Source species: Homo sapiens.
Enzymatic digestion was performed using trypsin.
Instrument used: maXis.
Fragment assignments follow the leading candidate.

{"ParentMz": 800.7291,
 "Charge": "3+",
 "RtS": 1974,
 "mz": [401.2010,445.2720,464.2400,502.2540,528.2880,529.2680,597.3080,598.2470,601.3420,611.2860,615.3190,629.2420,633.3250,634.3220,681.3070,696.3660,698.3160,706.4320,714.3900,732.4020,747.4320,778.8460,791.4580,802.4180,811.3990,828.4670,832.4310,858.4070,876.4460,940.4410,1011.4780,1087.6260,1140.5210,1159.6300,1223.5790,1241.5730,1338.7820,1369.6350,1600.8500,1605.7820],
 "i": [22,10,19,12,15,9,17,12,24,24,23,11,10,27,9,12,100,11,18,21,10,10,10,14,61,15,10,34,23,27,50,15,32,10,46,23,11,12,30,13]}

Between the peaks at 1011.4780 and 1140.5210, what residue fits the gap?
The spacing comes out at 129.0430. That corresponds to glutamate (E), residue mass 129.0426.

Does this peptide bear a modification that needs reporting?
Yes. Modification list: oxidation on M19.

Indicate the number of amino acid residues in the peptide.
Residue count: 23.

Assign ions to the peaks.
464.2400 y4
611.2860 y5 +M(ox)
698.3160 y6 +S
811.3990 y7 +I
940.4410 y8 +E
1011.4780 y9 +A
1140.5210 y10 +E
1241.5730 y11 +T
1369.6350 y13 +GA
633.3250 b6
732.4020 b7 +V
876.4460 y8-CH4SO
1223.5790 y11-H2O
615.3190 b6-H2O
714.3900 b7-H2O
401.2010 int(AEIS)

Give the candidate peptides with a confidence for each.
MTVSTLVLGEGATEAEISM(ox)TSTR (almost certain, 99%)

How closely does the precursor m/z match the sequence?
Computed m/z 800.7259, giving +3.9 ppm error.

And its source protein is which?
Protein AMBP (AMBP, P02760), residues 63 to 85.